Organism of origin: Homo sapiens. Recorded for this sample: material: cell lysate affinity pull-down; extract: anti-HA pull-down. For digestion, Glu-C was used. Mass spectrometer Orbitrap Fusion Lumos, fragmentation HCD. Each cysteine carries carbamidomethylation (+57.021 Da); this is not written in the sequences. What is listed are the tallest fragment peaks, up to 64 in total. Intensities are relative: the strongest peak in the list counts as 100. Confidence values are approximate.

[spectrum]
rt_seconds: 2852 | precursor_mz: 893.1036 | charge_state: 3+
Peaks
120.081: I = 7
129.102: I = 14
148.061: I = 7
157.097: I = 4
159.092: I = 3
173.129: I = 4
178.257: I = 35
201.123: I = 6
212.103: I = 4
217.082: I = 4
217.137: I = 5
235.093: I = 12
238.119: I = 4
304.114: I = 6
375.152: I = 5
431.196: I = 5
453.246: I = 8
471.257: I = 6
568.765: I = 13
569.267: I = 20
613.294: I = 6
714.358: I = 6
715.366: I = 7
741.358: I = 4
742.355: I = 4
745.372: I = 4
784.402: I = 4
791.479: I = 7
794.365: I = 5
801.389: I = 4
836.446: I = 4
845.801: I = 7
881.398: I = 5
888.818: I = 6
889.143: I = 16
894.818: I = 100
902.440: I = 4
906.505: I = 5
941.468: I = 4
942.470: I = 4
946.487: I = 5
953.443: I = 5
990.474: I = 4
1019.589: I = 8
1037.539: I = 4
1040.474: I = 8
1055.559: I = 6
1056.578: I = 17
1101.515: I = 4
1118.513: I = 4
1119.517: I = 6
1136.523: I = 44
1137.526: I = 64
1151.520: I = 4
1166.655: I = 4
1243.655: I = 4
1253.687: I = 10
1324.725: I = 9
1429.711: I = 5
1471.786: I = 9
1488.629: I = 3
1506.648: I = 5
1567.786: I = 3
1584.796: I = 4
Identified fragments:
y1	148.06
imm W	159.09
y2-18	217.08
y2	235.09
y11^2	568.77
b6	613.29
b7	741.36
y7	794.37
y8	881.40
b9	941.47
b9 13C	942.47
y11-18	1118.51
y11	1136.52
Proposed sequence: SSNPNLQSLLSTDALPSASKGWSTSE, high
Formula: C113H181N31O44 | Theoretical neutral mass: 2676.2879 Da | Precursor mass error: +0.4 ppm | Explained intensity: 18% | Bonds covered: 8 of 25 | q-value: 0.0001 | Protein's organism: Homo sapiens